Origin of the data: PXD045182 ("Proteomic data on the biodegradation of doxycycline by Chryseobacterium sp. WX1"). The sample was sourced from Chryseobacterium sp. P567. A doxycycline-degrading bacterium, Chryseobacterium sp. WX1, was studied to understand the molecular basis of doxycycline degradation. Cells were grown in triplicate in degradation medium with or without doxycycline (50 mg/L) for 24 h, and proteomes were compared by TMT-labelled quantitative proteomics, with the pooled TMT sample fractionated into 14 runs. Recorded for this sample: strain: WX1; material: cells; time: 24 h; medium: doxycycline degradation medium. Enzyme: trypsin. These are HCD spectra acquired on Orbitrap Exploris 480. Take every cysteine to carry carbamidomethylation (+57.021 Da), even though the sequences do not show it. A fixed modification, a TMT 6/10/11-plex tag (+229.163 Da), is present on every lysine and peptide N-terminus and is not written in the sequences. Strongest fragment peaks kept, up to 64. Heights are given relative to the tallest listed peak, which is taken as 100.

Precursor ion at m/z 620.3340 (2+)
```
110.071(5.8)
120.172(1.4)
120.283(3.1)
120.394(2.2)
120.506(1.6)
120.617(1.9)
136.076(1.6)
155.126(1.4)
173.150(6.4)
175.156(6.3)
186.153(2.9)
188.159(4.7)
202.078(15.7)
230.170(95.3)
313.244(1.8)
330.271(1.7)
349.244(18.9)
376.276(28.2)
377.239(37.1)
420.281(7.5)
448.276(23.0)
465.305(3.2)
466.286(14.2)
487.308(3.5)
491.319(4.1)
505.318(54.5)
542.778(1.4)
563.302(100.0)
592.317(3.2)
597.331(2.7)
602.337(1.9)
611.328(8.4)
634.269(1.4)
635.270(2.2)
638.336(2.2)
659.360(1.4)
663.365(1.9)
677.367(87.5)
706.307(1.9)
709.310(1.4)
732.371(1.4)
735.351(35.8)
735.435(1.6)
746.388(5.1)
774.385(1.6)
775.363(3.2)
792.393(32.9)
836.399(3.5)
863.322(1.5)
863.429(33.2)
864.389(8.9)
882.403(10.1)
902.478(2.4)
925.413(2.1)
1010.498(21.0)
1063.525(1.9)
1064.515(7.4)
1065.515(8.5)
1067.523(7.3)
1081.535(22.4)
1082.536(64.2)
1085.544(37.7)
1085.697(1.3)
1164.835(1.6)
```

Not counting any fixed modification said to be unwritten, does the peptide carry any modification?
Yes, the peptide bears deamidation on N3.

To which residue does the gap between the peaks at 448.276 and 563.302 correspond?
Observed 115.026, residue mass 115.027, matched to asparagine (N) with deamidation.

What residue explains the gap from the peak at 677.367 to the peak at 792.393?
A residue mass of 115.027, that of asparagine (N) with deamidation, matches the observed gap of 115.026.

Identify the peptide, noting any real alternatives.
1. FAN[+0.9840]GDEK | firm, 98%

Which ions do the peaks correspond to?
m/z 563.302: b3+
m/z 230.170: tag ion
m/z 677.367: y4+
m/z 505.318: y2+
m/z 377.239: b1+
m/z 735.351: b5+
m/z 863.429: y6+
m/z 792.393: y5+
m/z 376.276: y1+
m/z 448.276: b2+
m/z 349.244: a1+
m/z 864.389: b6+
m/z 611.328: precursor-H2O++
m/z 420.281: a2+
m/z 487.308: y2-H2O+
m/z 836.399: a6+
m/z 775.363: y5-NH3+
m/z 602.337: y3-H2O+
m/z 774.385: y5-H2O+
m/z 659.360: y4-H2O+

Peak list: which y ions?
y1, y2, y4, y5 and y6.

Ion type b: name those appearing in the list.
b1, b2, b3, b5 and b6.

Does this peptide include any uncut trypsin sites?
None present.